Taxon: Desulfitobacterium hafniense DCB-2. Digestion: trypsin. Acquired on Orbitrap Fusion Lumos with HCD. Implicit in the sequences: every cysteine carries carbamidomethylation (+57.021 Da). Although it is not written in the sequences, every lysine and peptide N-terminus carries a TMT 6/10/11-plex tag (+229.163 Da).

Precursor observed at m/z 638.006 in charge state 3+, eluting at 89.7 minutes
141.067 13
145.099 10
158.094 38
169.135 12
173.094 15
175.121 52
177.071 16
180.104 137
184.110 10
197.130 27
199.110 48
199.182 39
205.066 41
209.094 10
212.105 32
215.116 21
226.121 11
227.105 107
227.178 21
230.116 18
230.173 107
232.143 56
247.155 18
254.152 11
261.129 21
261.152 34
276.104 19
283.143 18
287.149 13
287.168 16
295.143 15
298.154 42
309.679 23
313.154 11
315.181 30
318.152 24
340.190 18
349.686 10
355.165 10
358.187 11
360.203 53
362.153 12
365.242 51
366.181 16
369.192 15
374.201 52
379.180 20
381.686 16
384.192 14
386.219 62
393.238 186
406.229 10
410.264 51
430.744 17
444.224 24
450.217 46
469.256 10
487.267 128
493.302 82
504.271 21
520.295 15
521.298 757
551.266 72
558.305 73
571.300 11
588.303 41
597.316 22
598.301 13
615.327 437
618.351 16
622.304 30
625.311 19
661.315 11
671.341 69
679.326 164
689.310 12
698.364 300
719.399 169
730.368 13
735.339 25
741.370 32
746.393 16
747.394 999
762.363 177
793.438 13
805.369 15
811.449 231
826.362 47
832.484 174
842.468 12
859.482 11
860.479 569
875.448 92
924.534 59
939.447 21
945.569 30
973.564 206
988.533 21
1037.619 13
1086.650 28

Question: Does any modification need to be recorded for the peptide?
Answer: Yes, it has oxidation on M8 and oxidation on M13.

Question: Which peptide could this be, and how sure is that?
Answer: YQPEIILM(+15.99)GATAM(+15.99)GR
Chance of being right: 99%

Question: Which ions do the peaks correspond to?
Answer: 145.099 -> int AT-CO; 158.094 -> y1-NH3; 173.094 -> int AT; 175.121 -> y1; 177.071 -> int M(+15.99)G-CO; 199.110 -> int PE-CO; 199.182 -> int II-CO; 205.066 -> int M(+15.99)G; 209.094 -> int PE-H2O; 212.105 -> int GAT-H2O; 215.116 -> y2-NH3; 226.121 -> int QP; 227.105 -> int PE; 227.178 -> int II; 230.116 -> int GAT; 230.173 -> cleaved tag; 232.143 -> y2; 261.129 -> int LM(+15.99); 276.104 -> int M(+15.99)GA; 315.181 -> y3-CH4SO; 318.152 -> int LM(+15.99)G; 340.190 -> int PEI; 355.165 -> int QPE; 362.153 -> y3-NH3; 365.242 -> a1; 379.180 -> y3; 386.219 -> y4-CH4SO; 393.238 -> b1; 450.217 -> y4; 487.267 -> y5-CH4SO; 493.302 -> a2; 504.271 -> b2-NH3; 521.298 -> b2; 551.266 -> y5; 558.305 -> y6-CH4SO; 615.327 -> y7-CH4SO; 618.351 -> b3; 622.304 -> y6; 661.315 -> y7-H2O; 679.326 -> y7; 719.399 -> a4; 730.368 -> b4-NH3; 747.394 -> b4; 762.363 -> y8-CH4SO; 826.362 -> y8; 832.484 -> a5; 842.468 -> b5-H2O; 860.479 -> b5; 875.448 -> y9-CH4SO; 939.447 -> y9; 945.569 -> a6; 973.564 -> b6; 988.533 -> y10-CH4SO; 1086.650 -> b7